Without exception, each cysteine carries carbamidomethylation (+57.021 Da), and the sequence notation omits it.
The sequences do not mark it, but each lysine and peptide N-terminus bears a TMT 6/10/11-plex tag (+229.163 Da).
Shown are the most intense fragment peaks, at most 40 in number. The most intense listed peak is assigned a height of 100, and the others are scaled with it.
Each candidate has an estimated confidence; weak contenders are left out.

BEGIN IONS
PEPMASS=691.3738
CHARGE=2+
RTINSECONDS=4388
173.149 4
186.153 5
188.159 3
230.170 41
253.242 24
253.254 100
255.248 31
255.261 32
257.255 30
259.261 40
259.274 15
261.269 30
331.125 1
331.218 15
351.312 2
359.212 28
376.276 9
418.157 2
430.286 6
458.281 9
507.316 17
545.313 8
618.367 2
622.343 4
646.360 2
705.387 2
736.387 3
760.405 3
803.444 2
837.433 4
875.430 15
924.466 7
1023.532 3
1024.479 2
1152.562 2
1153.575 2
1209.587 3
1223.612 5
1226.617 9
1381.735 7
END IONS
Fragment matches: whole tag at 230.170 | b1 at 359.212 | y2 at 507.316 | b6 at 875.430 | a1 at 331.218 | b2 at 458.281 | y1 at 376.276 | b3 at 545.313 | y6 at 924.466 | p at 1381.735 | a2 at 430.286 | y5 at 837.433 | y3 at 622.343 | b5 at 760.405 | y4 at 736.387 | y7 at 1023.532 | a4 at 618.367 | b4 at 646.360 | internal STND at 418.157 | internal TND at 331.125
Ranked matches:
1. EVSTNDMK | 99%
PTMs: only the fixed ones
Calculated mass: 1380.7325 Da
Backbone bonds with an ion: 7 of 7
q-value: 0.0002
Protein match: Small ribosomal subunit protein eS1 (MGAL_10B057105, A0A8B6CX88)
Species: Mytilus galloprovincialis
Measured neutral mass: 1380.733 Da

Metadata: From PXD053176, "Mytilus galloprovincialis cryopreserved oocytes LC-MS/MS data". Material from Mytilus galloprovincialis was analysed. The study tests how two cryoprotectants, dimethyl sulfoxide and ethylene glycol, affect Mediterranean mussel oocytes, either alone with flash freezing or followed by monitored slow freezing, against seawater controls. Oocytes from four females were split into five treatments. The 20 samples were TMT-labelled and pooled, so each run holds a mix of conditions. Conditions of this sample: material: oocytes; multiplexed conditions: seawater control, DMSO 1.5 M, ethylene glycol 1.5 M, each cryoprotectant with flash freezing or monitored slow freezing; fraction: 3. The digest was prepared with trypsin. For these measurements the instrument was LTQ Orbitrap Elite.